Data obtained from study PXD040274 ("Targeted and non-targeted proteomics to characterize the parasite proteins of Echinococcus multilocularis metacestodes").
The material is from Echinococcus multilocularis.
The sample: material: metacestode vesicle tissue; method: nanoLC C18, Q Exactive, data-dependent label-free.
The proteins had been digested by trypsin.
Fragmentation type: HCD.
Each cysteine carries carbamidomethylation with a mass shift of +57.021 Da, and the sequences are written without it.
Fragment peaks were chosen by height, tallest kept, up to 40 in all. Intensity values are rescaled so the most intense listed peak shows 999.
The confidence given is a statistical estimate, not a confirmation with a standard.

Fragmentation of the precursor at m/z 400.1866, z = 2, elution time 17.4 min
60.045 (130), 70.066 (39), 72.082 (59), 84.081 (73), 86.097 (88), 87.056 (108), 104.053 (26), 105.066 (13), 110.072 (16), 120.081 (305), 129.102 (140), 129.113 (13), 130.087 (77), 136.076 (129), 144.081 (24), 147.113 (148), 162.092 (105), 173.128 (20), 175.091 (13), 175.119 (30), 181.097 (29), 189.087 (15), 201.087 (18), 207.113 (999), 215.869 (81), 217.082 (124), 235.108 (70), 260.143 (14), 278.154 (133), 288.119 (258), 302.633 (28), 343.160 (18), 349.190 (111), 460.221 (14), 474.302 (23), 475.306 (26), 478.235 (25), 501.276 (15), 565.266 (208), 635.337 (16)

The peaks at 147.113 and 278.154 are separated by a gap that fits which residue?
Difference 131.041, in line with methionine (M) (residue mass 131.040).

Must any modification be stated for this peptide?
The answer is no.

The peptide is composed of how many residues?
Residues: 7.

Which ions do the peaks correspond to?
147.113 [y1 +K], 278.154 [y2 +M], 349.190 [y3 +A], 478.235 [y4 +E], 565.266 [y5 +S], 235.108 [b2 +SF], 129.102 [y1-H2O], 130.087 [y1-NH3], 260.143 [y2-H2O], 460.221 [y4-H2O], 60.045 [a1], 207.113 [a2], 189.087 [int SE-CO], 201.087 [int EA], 217.082 [int SE], 288.119 [int SEA], 84.081 [Imm-K-NH3], 104.053 [Imm-M], 120.081 [Imm-F]

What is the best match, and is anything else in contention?
SFSEAMK 99%

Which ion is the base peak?
Ion a2 is the peak at m/z 207.113: the first 2 residues (SF), charge 1+, minus CO.

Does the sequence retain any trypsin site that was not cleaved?
No, none.

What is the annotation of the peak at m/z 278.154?
m/z: 278.154 | Ion: y2 | Description: the last 2 residues (MK), charge 1+